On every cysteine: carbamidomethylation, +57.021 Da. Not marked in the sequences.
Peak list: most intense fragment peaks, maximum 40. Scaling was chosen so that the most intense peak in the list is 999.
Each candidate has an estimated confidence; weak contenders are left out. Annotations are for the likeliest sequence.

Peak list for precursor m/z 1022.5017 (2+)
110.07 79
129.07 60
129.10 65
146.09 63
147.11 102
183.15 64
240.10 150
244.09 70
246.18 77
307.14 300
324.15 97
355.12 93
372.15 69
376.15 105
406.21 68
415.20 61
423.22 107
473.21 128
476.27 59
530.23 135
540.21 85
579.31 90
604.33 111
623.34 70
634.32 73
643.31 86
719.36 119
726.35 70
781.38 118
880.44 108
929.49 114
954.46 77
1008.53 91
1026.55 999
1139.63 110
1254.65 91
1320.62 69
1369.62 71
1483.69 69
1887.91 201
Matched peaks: 129.10 y1-H2O, 147.11 y1, 244.09 internal DQ, 246.18 y2, 376.15 b3, 415.20 internal LM[Oxidation]GP, 423.22 internal DLPP, 473.21 internal PLM[Oxidation]D, 476.27 y4, 530.23 b5, 579.31 b6-CH4SO, 604.33 y5, 643.31 b6, 719.36 y6, 726.35 b7-CH4SO, 929.49 y8, 954.46 b9-CH4SO, 1008.53 y9-H2O, 1026.55 y9, 1139.63 y10, 1254.65 y11
Peptide candidates:
1. DLM[Oxidation]GPLM[Oxidation]DLPPIDQTEVK, probability 99%
Mods: oxidation on M3 and oxidation on M7; Formula: C88H146N20O31S2; Theoretical neutral mass: 2042.9904 Da; Mass error: -0.8 ppm; Bonds covered: 12 of 17; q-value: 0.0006; Neutral mass: 2042.989 Da; Order not shown by the fragments: D1-M3, G4-P5, P11-I12, T15-E16

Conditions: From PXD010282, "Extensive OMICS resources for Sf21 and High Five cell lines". Species in the dataset: Spodoptera frugiperda and Trichoplusia ni. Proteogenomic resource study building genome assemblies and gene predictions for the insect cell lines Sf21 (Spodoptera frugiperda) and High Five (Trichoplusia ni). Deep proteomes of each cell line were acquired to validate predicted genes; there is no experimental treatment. Sample conditions: strain: Sf21; material: cells; extract: tryptic peptides, high pH reversed-phase prefractionated; method: MaxQuant Andromeda peak list, HCD FTMS. Cleaved with trypsin. Fragment peaks have been charge-reduced to 1+ wherever their charge could be determined.